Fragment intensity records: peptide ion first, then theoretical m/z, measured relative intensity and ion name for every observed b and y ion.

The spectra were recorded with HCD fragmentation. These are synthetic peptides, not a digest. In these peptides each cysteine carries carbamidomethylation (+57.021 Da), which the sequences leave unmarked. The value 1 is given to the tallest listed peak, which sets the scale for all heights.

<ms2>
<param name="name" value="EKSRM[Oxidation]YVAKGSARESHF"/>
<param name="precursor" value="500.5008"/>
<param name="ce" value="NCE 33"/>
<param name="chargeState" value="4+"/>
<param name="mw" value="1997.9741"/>
<mz>166.086 303.145 340.174 363.853 390.177 396.876 406.192 442.227 445.709 451.230 455.726 494.261 509.757 537.275 545.275 552.275 566.286 581.286 594.810 611.972 623.984 676.341 833.390 890.411</mz>
<intensity>0.610 0.073 0.049 0.098 0.049 0.049 0.024 0.098 0.390 0.024 0.049 0.024 0.512 0.049 1.000 0.049 0.122 0.756 0.195 0.244 0.098 0.024 0.024 0.268</intensity>
<label>"y1" "y2" "y9+++" "y10+++" "y3" "y11+++" "b6++" "b12+++" "y8++" "y12+++" "b7++" "b13+++" "y9++" "b14+++" "y10++" "y14+++" "b15+++" "y15+++" "y11++" "b16+++" "y16+++" "y12++" "y7" "y8"</label>
</ms2>

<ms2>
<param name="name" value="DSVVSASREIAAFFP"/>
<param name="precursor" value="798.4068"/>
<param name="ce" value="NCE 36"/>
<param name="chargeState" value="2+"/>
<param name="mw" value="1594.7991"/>
<mz>116.071 203.066 263.139 302.135 401.203 466.228 488.235 522.770 558.288 802.405 931.448 1037.542 1044.532 1108.579 1115.569 1186.606 1195.611 1333.675 1480.779</mz>
<intensity>1.000 0.060 0.590 0.190 0.100 0.090 0.030 0.050 0.030 0.060 0.260 0.030 0.130 0.030 0.190 0.730 0.070 0.350 0.040</intensity>
<label>"y1" "b2" "y2" "b3" "b4" "b9++" "b5" "b10++" "b11++" "b8" "b9" "y9" "b10" "y10" "b11" "b12" "y11" "b13" "y14"</label>
</ms2>

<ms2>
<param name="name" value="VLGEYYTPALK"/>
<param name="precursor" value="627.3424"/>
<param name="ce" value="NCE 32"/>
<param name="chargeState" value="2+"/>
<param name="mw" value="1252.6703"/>
<mz>147.113 213.160 260.197 270.181 331.234 399.224 428.287 529.334 692.398 855.461 984.504 1041.525 1154.609</mz>
<intensity>0.070 0.310 0.100 0.140 0.030 0.040 1.000 0.250 0.250 0.320 0.090 0.770 0.080</intensity>
<label>"y1" "b2" "y2" "b3" "y3" "b4" "y4" "y5" "y6" "y7" "y8" "y9" "y10"</label>
</ms2>

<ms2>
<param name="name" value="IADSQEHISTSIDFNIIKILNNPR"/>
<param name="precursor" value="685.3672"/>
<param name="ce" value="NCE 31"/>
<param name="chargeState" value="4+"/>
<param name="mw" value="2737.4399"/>
<mz>175.119 185.128 272.172 300.155 386.215 391.177 427.764 484.306 491.235 500.258 540.848 597.870 613.342 644.289 671.404 699.060 709.376 726.426 728.917 742.074 781.348 784.760 785.085 785.459 813.771 828.975 829.886 852.114 854.521 875.793 879.499 886.429 923.015 967.605 979.557 1007.018 1048.087 1063.560 1080.689 1112.608 1169.543 1194.732 1341.800 1456.827 1658.766</mz>
<intensity>0.057 0.471 0.115 0.080 0.057 0.023 0.161 0.138 0.034 0.218 0.057 0.057 0.414 0.011 0.253 0.138 0.011 0.644 0.115 0.034 0.195 0.011 0.034 0.092 0.276 0.092 0.057 0.712 0.644 1.000 0.126 0.023 0.563 0.414 0.195 0.023 0.080 0.011 0.057 0.046 0.034 0.057 0.023 0.034 0.023</intensity>
<label>"y1" "b2" "y2" "b3" "y3" "b7++" "y7++" "y8++" "b9++" "y4" "y9++" "y10++" "y5" "b6" "y11++" "y18+++" "b19+++" "y6" "y12++" "y19+++" "b7" "y20+++" "b21+++" "y13++" "y21+++" "y14++" "b15++" "y22+++" "y7" "y23+++" "y15++" "b16++" "y16++" "y8" "y17++" "b18++" "y18++" "b19++" "y9" "y19++" "b11" "y10" "y11" "y12" "b15"</label>
</ms2>

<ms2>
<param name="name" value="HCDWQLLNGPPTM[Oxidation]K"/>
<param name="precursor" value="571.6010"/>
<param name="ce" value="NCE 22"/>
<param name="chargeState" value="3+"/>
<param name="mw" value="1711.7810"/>
<mz>147.113 294.148 295.154 300.105 323.665 364.134 380.687 420.677 437.229 477.219 492.249 493.771 562.751 589.301 599.203 646.323 727.262 760.366 840.346 873.450 953.430 986.534 1067.473 1124.494</mz>
<intensity>0.030 0.020 0.180 0.100 0.080 0.360 0.080 0.470 0.030 0.190 0.060 0.020 0.230 0.320 0.130 0.270 0.740 0.720 1.000 0.140 0.140 0.060 0.030 0.030</intensity>
<label>"y1" "y2" "y5++" "b4++" "y6++" "b5++" "y7++" "b6++" "y8++" "b7++" "y4" "y9++" "b9++" "y5" "b4" "y6" "b5" "y7" "b6" "y8" "b7" "y9" "b8" "b9"</label>
</ms2>

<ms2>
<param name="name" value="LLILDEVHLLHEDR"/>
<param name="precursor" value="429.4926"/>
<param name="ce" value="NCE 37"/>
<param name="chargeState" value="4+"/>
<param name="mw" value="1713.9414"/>
<mz>175.119 227.175 278.627 290.146 307.163 335.169 340.259 391.711 419.188 460.241 509.775 556.247 574.296 631.810 669.331 688.352 782.416 919.474 1018.543 1147.585 1262.612</mz>
<intensity>0.640 0.420 0.100 0.460 0.020 0.030 0.010 0.060 0.250 0.630 0.140 0.640 0.070 0.210 1.000 0.120 0.810 0.450 0.060 0.030 0.020</intensity>
<label>"y1" "b2" "y4++" "y2" "y7+++" "y5++" "b3" "y6++" "y3" "y7++" "y8++" "y4" "y9++" "y10++" "y5" "y11++" "y6" "y7" "y8" "y9" "y10"</label>
</ms2>

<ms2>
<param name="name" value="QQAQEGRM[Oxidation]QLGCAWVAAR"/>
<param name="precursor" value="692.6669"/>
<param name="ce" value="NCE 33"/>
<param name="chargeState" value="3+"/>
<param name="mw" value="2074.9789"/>
<mz>175.119 246.156 257.124 317.193 328.162 416.262 473.214 585.263 602.341 673.378 717.858 746.369 810.890 833.409 874.920 890.430 910.438 974.467 1003.514 1131.573</mz>
<intensity>0.226 0.038 0.151 0.189 0.189 0.302 0.076 0.094 0.472 0.415 0.019 0.396 0.396 0.302 0.302 1.000 0.755 0.094 0.189 0.076</intensity>
<label>"y1" "y2" "b2" "y3" "b3" "y4" "b8++" "b5" "y5" "y6" "y12++" "y13++" "y14++" "y7" "y15++" "y8" "y16++" "y17++" "y9" "y10"</label>
</ms2>

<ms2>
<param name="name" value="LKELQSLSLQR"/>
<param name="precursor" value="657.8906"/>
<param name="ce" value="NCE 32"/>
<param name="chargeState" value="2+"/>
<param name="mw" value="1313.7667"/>
<mz>175.119 242.186 303.178 371.229 416.262 484.313 503.294 601.349 612.372 616.378 699.404 703.410 812.488 831.468 899.520 944.552 1073.595 1201.690</mz>
<intensity>0.090 0.280 0.040 0.300 0.050 0.070 0.200 0.400 0.040 0.130 0.020 0.550 0.020 0.530 0.010 0.550 1.000 0.020</intensity>
<label>"y1" "b2" "y2" "b3" "y3" "b4" "y4" "y10++" "b5" "y5" "b6" "y6" "b7" "y7" "b8" "y8" "y9" "y10"</label>
</ms2>

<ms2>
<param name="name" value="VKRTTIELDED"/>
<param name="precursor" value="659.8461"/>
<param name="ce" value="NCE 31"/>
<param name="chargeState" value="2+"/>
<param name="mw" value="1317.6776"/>
<mz>134.045 228.171 263.087 350.229 378.114 384.272 414.751 471.293 485.319 491.198 528.806 586.367 593.327 610.312 620.241 699.451 828.494 941.578 1056.605 1091.521 1185.647</mz>
<intensity>0.050 0.020 0.160 0.030 0.150 0.060 0.180 0.290 0.020 0.050 1.000 0.060 0.470 0.040 0.050 0.260 0.470 0.340 0.390 0.060 0.030</intensity>
<label>"y1" "b2" "y2" "b6++" "y3" "b3" "b7++" "b8++" "b4" "y4" "b9++" "b5" "b10++" "y10++" "y5" "b6" "b7" "b8" "b9" "y9" "b10"</label>
</ms2>

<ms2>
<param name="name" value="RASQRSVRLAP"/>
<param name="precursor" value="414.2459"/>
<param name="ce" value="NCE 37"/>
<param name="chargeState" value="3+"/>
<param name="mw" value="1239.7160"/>
<mz>116.071 187.108 228.146 300.172 315.178 343.688 393.222 399.751 443.236 456.293 471.273 507.296 527.815 542.815 642.393 785.438</mz>
<intensity>1.000 0.154 0.077 0.121 0.143 0.066 0.143 0.022 0.099 0.066 0.055 0.132 0.033 0.319 0.176 0.022</intensity>
<label>"y1" "y2" "b2" "b5++" "b3" "b6++" "b7++" "y7++" "b4" "y4" "b8++" "y9++" "b9++" "y10++" "y6" "b7"</label>
</ms2>

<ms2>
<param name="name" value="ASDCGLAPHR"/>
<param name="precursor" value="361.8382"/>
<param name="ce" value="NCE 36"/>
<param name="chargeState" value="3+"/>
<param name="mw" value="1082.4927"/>
<mz>156.593 159.076 175.119 205.119 240.638 274.103 312.178 409.231 480.268 491.155 593.352 650.373 810.404</mz>
<intensity>0.030 0.170 0.740 0.160 0.040 0.010 0.240 1.000 0.640 0.020 0.190 0.490 0.070</intensity>
<label>"y2++" "b2" "y1" "y3++" "y4++" "b3" "y2" "y3" "y4" "b5" "y5" "y6" "y7"</label>
</ms2>

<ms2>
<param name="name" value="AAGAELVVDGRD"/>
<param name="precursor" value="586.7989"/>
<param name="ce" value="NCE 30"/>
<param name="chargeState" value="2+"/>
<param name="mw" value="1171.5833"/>
<mz>143.081 200.103 271.140 347.167 400.183 451.733 462.194 513.267 551.280 561.263 612.335 660.331 711.404 773.415 902.458 973.495 1030.516 1101.553</mz>
<intensity>0.220 0.420 0.230 0.430 0.240 0.010 0.340 0.220 0.020 0.940 0.080 1.000 0.010 0.750 0.580 0.090 0.320 0.020</intensity>
<label>"b2" "b3" "b4" "y3" "b5" "y8++" "y4" "b6" "y11++" "y5" "b7" "y6" "b8" "y7" "y8" "y9" "y10" "y11"</label>
</ms2>

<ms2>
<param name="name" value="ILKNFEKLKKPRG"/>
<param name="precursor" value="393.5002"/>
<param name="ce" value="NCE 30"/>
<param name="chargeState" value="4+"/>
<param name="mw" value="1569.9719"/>
<mz>227.175 293.195 329.193 349.737 368.229 413.785 414.936 437.263 448.942 457.288 478.306 486.637 551.840 585.383 608.862 672.909 698.467 826.562 873.519 955.605</mz>
<intensity>0.020 0.030 0.370 0.040 0.040 0.100 0.020 0.030 0.420 0.180 0.070 0.560 0.200 0.180 1.000 0.260 0.110 0.040 0.010 0.020</intensity>
<label>"b2" "y5++" "y3" "y6++" "y9+++" "y7++" "b10+++" "b7++" "y11+++" "y4" "y8++" "y12+++" "y9++" "y5" "y10++" "y11++" "y6" "y7" "b7" "y8"</label>
</ms2>